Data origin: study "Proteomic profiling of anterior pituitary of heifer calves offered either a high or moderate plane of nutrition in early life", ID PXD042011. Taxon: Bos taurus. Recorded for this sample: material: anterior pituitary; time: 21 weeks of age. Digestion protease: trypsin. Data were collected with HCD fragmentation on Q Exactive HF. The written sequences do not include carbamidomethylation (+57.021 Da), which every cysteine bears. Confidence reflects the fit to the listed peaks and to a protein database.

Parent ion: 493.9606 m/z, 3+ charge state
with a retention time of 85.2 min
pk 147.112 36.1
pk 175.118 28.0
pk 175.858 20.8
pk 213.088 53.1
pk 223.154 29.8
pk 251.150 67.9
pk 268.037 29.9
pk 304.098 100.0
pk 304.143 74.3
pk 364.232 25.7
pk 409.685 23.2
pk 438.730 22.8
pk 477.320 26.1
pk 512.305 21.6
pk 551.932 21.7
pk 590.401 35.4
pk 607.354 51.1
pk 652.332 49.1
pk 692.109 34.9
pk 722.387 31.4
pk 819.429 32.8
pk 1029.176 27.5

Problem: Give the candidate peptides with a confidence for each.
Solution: HLLLLAPDLTFAR [0.99]

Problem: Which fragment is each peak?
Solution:
175.118	y1
223.154	a2
251.150	b2
364.232	b3
477.320	b4
590.401	b5
607.354	y5
722.387	y6
819.429	y7

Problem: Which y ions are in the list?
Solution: y1, y5, y6 and y7.